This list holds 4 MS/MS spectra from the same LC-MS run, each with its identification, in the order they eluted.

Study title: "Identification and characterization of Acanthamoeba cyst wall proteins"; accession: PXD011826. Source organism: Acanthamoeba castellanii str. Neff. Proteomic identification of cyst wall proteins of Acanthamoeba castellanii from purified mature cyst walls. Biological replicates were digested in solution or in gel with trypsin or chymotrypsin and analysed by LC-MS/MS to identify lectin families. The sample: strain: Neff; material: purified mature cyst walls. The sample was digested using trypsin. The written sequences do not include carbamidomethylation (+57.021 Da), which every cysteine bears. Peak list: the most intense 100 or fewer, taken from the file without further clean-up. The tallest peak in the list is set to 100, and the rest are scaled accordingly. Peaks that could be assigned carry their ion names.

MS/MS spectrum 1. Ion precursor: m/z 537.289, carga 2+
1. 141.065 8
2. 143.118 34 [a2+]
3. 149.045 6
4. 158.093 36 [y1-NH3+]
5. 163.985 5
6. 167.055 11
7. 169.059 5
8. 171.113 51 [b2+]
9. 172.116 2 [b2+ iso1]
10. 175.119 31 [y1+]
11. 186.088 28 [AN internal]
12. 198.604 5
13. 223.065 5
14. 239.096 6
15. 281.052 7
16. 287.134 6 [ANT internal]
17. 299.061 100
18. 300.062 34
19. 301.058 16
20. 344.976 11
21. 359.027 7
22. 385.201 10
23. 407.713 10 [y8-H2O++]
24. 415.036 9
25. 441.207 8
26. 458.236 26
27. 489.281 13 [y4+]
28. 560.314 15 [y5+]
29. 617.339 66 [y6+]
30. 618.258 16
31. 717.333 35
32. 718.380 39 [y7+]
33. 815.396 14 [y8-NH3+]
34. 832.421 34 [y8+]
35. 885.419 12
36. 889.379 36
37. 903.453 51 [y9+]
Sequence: VAANTGATNVR, 0.99

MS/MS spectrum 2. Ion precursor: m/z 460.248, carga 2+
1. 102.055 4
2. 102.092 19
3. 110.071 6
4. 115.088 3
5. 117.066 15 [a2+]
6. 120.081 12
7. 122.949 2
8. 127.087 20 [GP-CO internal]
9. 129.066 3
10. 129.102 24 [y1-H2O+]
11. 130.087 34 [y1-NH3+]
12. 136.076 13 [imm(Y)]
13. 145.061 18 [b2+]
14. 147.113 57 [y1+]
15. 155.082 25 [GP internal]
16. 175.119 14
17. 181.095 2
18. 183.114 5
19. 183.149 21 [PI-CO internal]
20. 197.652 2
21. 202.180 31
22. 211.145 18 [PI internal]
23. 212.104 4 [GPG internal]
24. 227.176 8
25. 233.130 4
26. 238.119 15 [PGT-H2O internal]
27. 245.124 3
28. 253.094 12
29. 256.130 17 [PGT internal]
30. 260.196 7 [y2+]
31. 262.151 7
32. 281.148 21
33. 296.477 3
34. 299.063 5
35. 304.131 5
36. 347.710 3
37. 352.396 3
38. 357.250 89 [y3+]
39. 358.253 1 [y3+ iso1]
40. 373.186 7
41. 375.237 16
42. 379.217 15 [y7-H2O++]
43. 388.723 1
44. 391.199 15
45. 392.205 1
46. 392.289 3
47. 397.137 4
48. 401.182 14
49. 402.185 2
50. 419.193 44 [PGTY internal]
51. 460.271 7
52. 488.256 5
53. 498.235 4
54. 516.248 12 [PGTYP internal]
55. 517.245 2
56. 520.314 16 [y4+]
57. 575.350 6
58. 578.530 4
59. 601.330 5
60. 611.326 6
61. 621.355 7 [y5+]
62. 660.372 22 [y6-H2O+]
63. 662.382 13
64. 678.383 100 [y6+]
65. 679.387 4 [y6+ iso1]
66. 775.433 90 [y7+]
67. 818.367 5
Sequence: SGPGTYPIK, 0.99

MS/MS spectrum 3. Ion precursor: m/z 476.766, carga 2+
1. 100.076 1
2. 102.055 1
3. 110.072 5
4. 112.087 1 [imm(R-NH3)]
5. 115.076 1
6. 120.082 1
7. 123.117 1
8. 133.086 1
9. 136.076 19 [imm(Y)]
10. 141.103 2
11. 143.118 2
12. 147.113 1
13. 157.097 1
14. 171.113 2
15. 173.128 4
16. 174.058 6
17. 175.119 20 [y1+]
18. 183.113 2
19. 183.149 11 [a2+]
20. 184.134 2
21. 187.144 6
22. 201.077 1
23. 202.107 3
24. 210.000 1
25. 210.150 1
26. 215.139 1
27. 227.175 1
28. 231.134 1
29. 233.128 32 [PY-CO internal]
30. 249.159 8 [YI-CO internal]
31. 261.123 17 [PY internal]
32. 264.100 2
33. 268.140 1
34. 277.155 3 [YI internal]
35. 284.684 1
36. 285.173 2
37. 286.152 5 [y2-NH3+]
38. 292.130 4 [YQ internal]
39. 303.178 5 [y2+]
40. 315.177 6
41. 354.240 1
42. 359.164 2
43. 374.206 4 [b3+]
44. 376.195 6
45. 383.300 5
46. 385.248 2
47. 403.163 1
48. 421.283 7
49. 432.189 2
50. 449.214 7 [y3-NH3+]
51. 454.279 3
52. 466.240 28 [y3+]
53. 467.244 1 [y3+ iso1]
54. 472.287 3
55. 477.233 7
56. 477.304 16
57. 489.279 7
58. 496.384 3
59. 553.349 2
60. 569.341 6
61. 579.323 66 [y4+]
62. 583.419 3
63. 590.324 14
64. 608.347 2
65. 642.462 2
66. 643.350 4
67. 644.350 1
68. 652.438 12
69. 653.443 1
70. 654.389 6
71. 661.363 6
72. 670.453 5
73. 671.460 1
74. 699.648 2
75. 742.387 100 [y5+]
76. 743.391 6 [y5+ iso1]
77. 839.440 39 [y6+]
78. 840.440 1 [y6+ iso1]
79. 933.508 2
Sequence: LPYIYQR, 0.95

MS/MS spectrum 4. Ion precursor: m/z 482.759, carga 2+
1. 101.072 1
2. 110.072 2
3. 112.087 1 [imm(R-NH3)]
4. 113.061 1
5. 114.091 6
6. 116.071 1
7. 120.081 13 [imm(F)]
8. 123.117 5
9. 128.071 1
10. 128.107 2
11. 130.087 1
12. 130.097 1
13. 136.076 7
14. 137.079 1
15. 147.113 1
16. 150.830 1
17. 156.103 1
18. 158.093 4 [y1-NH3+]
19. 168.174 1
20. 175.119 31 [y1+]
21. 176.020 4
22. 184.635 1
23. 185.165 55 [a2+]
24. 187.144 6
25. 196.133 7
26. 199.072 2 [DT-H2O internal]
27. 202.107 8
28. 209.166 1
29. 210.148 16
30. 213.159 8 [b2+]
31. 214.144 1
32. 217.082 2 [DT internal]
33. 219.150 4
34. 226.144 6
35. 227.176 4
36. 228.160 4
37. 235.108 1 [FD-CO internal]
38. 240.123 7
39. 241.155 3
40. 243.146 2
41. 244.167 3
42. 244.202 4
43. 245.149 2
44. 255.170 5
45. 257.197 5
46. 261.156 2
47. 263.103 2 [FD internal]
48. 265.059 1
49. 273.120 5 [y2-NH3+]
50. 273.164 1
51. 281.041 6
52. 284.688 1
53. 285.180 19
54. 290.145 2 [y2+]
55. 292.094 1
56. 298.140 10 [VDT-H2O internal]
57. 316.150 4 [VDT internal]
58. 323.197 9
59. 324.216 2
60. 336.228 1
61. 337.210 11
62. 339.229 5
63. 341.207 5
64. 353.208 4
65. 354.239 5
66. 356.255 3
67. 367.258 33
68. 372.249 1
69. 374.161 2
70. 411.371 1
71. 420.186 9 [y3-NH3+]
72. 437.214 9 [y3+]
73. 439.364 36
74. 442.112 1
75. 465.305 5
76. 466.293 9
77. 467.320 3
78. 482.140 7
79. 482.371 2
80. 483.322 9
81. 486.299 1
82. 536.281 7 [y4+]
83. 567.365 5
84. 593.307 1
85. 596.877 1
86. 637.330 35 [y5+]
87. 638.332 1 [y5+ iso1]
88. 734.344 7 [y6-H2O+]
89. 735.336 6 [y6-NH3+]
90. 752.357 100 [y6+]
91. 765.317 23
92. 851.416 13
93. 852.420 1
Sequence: LVDTVFDR, 0.99